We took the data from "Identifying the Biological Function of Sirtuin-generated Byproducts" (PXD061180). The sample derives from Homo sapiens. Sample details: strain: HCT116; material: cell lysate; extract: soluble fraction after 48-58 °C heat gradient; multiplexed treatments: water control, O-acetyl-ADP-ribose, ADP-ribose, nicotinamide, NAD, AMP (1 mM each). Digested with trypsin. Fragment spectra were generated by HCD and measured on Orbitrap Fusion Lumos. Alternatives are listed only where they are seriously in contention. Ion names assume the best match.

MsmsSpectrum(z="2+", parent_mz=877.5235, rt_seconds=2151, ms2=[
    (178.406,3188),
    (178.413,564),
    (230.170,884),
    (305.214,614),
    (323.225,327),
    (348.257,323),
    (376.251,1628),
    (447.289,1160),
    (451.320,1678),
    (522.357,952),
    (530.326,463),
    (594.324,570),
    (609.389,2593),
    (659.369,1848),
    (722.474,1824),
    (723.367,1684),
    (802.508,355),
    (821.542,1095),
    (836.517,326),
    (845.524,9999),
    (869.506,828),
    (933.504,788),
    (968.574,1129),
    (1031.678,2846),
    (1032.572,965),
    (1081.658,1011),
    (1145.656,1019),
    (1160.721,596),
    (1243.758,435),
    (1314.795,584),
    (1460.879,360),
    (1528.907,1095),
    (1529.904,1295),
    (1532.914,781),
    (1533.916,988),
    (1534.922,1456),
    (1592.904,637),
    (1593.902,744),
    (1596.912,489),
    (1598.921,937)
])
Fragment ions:
m/z 451.32: y1 +K[+304.2071]
m/z 522.36: y2 +A
m/z 609.39: y3 +S
m/z 722.47: y4 +I
m/z 821.54: y5 +V
m/z 1031.68: y7 +PI
m/z 1160.72: y8 +E
m/z 376.25: b1 +[+304.2071]-A
m/z 447.29: b2 +A
m/z 594.32: b3 +M[+15.9949]
m/z 723.37: b4 +E
m/z 933.50: b6 +PI
m/z 1032.57: b7 +V
m/z 1145.66: b8 +I
m/z 1243.76: y9-64
m/z 1314.80: y10-64
m/z 530.33: b3-64
m/z 659.37: b4-64
m/z 869.51: b6-64
m/z 968.57: b7-64
m/z 1081.66: b8-64
m/z 348.26: a1
m/z 845.52: precursor-64(2+)
m/z 305.21: intact tag
Sequence: [+304.2071]-AAM[+15.9949]EPIVISAK[+304.2071]
Reliability: high, 99%
Mods: a TMTpro tag on the N-terminus, oxidation on M3 and a TMTpro tag on K11 | Error: +1.1 ppm | Species: Homo sapiens